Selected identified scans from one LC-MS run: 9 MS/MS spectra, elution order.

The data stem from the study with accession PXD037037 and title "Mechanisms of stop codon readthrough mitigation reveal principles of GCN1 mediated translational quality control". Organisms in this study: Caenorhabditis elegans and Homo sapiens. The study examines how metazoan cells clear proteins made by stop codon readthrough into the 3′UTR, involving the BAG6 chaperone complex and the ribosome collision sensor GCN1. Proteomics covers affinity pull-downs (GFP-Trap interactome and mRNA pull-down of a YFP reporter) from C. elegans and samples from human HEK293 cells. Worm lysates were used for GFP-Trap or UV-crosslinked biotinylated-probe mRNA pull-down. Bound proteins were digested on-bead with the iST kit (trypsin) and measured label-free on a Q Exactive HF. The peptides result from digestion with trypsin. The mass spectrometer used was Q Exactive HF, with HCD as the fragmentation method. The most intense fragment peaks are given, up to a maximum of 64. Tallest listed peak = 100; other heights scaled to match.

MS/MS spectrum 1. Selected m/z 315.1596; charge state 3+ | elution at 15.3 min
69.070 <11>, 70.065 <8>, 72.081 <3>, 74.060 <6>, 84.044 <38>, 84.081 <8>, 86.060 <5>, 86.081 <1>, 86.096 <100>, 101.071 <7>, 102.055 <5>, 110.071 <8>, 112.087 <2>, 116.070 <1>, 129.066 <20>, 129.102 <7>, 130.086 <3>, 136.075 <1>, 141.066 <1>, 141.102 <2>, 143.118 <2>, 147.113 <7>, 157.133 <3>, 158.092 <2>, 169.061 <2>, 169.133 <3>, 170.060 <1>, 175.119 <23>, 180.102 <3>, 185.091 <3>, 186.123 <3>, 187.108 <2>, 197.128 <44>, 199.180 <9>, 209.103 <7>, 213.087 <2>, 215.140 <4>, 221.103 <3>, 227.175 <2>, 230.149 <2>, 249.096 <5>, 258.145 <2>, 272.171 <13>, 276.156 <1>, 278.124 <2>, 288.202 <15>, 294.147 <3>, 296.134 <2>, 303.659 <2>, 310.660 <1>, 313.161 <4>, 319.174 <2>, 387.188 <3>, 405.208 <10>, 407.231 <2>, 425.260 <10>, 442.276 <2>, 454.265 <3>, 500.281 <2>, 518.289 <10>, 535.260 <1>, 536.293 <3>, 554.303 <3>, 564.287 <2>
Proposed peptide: EIM(ox)EHIR (confidence 98%)
Formula: C39H66N12O13S; Bond coverage: 4 of 6
Matched peaks: 86.096 (immonium L/I), 84.044 (immonium E-H2O), 175.119 (y1), 288.202 (y2), 425.260 (y3), 110.071 (immonium H), 102.055 (a1), 215.140 (a2), 554.303 (y4), 536.293 (y4-H2O), 112.087 (immonium R-NH3), 158.092 (y1-NH3)

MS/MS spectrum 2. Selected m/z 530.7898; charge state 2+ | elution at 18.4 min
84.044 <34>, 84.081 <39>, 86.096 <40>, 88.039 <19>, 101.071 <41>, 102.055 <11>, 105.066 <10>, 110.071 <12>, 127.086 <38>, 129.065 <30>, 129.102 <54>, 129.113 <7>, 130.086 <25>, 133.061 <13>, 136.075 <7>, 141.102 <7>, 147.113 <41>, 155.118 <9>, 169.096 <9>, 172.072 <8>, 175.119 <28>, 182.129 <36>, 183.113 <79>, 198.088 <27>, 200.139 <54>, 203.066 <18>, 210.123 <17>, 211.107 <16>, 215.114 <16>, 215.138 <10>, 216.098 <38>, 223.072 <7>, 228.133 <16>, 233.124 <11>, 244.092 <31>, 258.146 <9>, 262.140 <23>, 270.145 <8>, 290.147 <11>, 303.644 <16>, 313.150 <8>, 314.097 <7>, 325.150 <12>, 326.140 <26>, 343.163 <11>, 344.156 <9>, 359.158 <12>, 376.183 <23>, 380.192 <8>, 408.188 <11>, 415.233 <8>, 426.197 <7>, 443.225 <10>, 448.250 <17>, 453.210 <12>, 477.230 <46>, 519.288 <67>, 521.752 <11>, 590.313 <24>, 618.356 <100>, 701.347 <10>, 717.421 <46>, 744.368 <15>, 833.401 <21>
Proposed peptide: AGSQVVATTAR (confidence 99%)
Formula: C43H77N15O16; Bond coverage: 7 of 10
Matched peaks: 618.356 (y6), 519.288 (y5), 717.421 (y7), 101.071 (a2), 216.098 (b3), 84.044 (immonium Q-NH3), 129.065 (b2), 175.119 (y1), 198.088 (b3-H2O), 448.250 (y4), 443.225 (b5), 344.156 (b4), 426.197 (b5-NH3), 129.113 (immonium R)
Likely interfering peptide: QVDQLTNDK [z=2] - 147.113 (y1), 228.133 (b2), 262.140 (y2), 343.163 (b3), 376.183 (y3), 477.230 (y4), 590.313 (y5), 833.401 (y7)

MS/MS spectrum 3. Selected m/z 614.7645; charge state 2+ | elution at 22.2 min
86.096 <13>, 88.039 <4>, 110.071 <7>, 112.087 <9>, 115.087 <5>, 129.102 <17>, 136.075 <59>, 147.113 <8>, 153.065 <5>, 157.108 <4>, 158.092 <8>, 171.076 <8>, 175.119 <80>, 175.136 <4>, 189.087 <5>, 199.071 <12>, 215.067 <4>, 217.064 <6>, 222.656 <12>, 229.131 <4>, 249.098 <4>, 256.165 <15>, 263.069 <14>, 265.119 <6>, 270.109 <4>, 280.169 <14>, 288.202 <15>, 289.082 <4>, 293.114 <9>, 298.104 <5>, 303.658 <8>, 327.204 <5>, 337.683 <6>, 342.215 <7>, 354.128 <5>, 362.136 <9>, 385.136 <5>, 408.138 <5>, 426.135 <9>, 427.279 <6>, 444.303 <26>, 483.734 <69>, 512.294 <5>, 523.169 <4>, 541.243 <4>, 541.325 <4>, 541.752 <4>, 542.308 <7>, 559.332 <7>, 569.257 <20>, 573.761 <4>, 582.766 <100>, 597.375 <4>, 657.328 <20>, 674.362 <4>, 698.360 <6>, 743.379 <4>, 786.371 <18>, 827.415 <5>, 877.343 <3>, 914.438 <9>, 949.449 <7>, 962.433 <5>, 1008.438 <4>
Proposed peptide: M(ox)DYEDDRLR (confidence 99%)
Formula: C49H77N15O20S; Bond coverage: 8 of 8
Matched peaks: 582.766 (prec-CH4SO++), 175.119 (y1), 483.734 (y7++), 136.075 (immonium Y), 444.303 (y3), 657.328 (y5-NH3), 786.371 (y6-NH3), 288.202 (y2), 263.069 (b2), 280.169 (y4++), 86.096 (immonium L/I), 199.071 (b2-CH4SO), 426.135 (b3), 362.136 (b3-CH4SO), 112.087 (immonium R-NH3), 293.114 (internal YE), 158.092 (y1-NH3), 542.308 (y4-NH3), 559.332 (y4), 337.683 (y5++), 427.279 (y3-NH3), 265.119 (internal YE-CO), 408.138 (internal DYE), 157.108 (y1-H2O), 88.039 (immonium D), 541.243 (y8++), 541.325 (y4-H2O), 523.169 (internal DYED), 674.362 (y5)

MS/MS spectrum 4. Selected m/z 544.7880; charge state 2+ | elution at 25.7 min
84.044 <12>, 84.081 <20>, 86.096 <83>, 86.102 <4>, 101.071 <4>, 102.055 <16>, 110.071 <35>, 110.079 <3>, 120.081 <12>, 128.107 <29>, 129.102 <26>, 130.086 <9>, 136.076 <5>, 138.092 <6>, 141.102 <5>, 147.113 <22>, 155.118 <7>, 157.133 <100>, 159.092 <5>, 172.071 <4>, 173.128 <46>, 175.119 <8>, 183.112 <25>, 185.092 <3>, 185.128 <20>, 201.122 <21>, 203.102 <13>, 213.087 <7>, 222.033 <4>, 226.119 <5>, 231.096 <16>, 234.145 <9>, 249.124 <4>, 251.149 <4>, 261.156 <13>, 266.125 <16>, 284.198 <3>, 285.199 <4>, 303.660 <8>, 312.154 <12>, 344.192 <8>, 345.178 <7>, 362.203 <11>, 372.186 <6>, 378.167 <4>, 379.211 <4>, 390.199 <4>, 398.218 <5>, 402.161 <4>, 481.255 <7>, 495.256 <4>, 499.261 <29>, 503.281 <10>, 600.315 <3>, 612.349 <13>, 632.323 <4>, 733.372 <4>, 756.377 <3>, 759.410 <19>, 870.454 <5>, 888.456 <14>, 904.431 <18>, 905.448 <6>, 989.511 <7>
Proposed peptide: VTEFLHQSK (confidence 99%)
Formula: C49H77N13O15; Bond coverage: 8 of 8
Matched peaks: 86.096 (immonium L/I), 173.128 (a2), 110.071 (immonium H), 499.261 (y4), 129.102 (y1-H2O), 183.112 (b2-H2O), 147.113 (y1), 201.122 (b2), 84.081 (immonium K-NH3), 759.410 (y6), 266.125 (internal HQ), 231.096 (internal TE), 102.055 (immonium E), 888.456 (y7), 203.102 (internal TE-CO), 612.349 (y5), 312.154 (b3-H2O), 120.081 (immonium F), 84.044 (immonium E-H2O), 362.203 (y3), 130.086 (y1-NH3), 234.145 (y2), 344.192 (y3-H2O), 213.087 (internal TE-H2O), 345.178 (y3-NH3), 989.511 (y8), 481.255 (y4-H2O), 398.218 (internal FLH), 870.454 (y7-H2O), 378.167 (internal TEF), 495.256 (y8++), 390.199 (internal EFL), 379.211 (internal LHQ), 101.071 (immonium Q), 251.149 (internal LH)

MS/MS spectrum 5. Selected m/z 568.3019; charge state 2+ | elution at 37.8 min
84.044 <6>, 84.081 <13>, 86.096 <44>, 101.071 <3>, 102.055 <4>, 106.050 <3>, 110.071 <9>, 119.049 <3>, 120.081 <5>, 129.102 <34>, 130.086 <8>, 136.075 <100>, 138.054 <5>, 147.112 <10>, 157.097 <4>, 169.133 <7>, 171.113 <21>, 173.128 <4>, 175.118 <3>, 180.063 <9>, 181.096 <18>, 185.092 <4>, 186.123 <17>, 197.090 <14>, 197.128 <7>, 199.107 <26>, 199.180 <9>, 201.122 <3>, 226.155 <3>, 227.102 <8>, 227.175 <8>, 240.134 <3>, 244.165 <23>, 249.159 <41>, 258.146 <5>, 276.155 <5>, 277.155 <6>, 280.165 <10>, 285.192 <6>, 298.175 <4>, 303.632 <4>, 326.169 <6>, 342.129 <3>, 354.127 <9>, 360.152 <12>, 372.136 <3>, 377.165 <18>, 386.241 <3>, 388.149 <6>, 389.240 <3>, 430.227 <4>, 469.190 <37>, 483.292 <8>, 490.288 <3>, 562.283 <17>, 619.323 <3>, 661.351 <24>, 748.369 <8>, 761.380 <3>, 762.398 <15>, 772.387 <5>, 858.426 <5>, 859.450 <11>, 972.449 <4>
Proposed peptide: LYPTVGKPSSS (confidence 99%)
Formula: C51H82N12O17; Bond coverage: 6 of 10
Matched peaks: 136.075 (immonium Y), 86.096 (immonium L/I), 249.159 (a2), 661.351 (y7), 377.165 (y4), 562.283 (y6), 762.398 (y8), 84.081 (immonium K-NH3), 859.450 (y9), 280.165 (internal PTV-H2O), 483.292 (internal PTVGK), 277.155 (b2), 285.192 (internal VGK), 258.146 (internal TVG), 298.175 (internal PTV), 430.227 (y9++), 386.241 (internal TVGK), 106.050 (y1), 240.134 (internal TVG-H2O)

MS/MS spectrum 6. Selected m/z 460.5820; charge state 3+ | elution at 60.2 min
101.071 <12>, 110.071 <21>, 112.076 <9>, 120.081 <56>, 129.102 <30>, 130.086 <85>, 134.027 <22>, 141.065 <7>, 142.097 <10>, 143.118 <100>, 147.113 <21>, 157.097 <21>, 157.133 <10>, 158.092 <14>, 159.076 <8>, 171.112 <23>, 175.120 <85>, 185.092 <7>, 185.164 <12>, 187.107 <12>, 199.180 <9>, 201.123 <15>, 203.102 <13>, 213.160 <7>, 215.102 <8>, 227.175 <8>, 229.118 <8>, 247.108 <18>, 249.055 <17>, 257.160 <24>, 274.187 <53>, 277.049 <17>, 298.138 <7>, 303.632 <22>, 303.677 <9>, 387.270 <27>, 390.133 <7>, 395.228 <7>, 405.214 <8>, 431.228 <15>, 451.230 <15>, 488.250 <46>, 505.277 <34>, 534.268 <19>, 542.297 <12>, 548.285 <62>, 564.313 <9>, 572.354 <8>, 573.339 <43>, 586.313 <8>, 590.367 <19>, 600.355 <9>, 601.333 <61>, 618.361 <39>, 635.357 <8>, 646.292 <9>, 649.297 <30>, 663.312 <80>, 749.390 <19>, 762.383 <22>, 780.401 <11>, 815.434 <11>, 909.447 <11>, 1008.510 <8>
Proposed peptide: KALFGTMVEEVR (confidence 90%)
Formula: C61H102N16O18S; Bond coverage: 5 of 11
Matched peaks: 175.120 (y1), 601.333 (b6-NH3), 120.081 (immonium F), 274.187 (y2), 618.361 (b6), 257.160 (y2-NH3), 762.383 (y6), 749.390 (b7), 590.367 (a6), 534.268 (y9++), 158.092 (y1-NH3), 600.355 (b6-H2O)

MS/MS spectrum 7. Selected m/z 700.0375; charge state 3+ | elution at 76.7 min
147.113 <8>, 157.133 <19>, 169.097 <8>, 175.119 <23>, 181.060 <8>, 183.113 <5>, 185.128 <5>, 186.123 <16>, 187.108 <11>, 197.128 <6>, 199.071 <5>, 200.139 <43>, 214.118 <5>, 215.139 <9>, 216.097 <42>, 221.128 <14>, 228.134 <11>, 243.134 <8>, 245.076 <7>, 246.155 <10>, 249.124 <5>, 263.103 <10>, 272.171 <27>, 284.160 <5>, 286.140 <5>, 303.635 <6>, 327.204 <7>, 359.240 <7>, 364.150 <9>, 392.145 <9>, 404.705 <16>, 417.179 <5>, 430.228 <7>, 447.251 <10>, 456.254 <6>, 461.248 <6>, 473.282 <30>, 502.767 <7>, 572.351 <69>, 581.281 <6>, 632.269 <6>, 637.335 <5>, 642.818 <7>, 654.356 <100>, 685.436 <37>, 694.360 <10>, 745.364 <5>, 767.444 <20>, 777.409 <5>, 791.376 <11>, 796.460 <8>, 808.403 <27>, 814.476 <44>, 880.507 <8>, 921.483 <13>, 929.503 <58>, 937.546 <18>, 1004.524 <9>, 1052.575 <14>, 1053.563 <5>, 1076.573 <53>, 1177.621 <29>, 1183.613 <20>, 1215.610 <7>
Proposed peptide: AGQKLIDVNHYAKDEVAAR (confidence 90%)
Formula: C91H148N28O29; Bond coverage: 6 of 18
Matched peaks: 1076.573 (b10), 175.119 (y1), 921.483 (y16++), 694.360 (prec-NH3+++), 246.155 (y2), 1004.524 (y9-H2O), 502.767 (y9-H2O++), 430.228 (y8++), 777.409 (b14++)

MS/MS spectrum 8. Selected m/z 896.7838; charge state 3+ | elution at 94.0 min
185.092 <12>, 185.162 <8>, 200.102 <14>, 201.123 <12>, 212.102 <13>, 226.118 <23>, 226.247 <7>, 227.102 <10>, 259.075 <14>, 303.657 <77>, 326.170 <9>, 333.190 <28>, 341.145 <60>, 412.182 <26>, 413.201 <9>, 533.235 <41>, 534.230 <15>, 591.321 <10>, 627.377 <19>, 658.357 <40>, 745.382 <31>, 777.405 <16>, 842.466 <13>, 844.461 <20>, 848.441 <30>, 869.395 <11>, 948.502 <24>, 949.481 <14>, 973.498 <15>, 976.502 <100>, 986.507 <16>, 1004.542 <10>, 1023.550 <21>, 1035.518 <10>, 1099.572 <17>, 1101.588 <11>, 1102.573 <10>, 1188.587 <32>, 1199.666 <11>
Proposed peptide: RLASYWAQPQDALSQEVSPEVWK (confidence 90%)
Formula: C122H182N32O37; Bond coverage: 10 of 22
Matched peaks: 976.502 (b8), 341.145 (internal PQD), 658.357 (y5), 1188.587 (y10), 745.382 (y6), 848.441 (b7), 333.190 (y2), 412.182 (internal PQDA), 948.502 (a8), 844.461 (y7), 777.405 (b6), 973.498 (y8), 591.321 (b5), 326.170 (internal PEV), 413.201 (internal EVSP)

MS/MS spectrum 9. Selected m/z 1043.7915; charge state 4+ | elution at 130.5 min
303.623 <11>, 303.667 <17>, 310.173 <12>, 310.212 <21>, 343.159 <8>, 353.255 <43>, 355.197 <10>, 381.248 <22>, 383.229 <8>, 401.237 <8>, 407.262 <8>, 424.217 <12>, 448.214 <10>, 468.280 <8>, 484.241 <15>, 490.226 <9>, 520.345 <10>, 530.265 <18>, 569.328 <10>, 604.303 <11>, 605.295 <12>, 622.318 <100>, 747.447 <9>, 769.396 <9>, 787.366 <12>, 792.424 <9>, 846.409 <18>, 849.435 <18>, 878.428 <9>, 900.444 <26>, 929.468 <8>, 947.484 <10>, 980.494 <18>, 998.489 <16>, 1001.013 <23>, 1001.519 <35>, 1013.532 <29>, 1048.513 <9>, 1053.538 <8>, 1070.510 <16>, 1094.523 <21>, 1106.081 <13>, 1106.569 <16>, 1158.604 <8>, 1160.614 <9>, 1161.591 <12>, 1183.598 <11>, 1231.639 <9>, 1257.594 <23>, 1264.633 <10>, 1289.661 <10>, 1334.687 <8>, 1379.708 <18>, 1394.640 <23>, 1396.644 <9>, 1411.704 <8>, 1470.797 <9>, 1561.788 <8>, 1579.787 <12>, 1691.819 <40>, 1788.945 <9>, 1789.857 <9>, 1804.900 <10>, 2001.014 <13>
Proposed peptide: LPGISETAMIFAGVDVTKEPIPVIPTVHYNM(ox)GGVPTNYK (confidence 90%)
Formula: C190H299N45O56S2; Bond coverage: 12 of 38
Matched peaks: 622.318 (y5), 353.255 (a4), 1013.532 (b10), 900.444 (b9), 381.248 (b4), 310.212 (internal IPV), 980.494 (b19++), 484.241 (internal PGISE), 424.217 (y3), 310.173 (y2), 605.295 (y5-NH3), 604.303 (y5-H2O), 355.197 (internal KEP), 520.345 (internal PIPVI), 1264.633 (y35+++), 769.396 (b8), 1160.614 (b11), 1231.639 (b12), 1396.644 (y12), 1789.857 (y16-NH3), 407.262 (internal PIPV), 343.159 (internal AGVD), 468.280 (b5)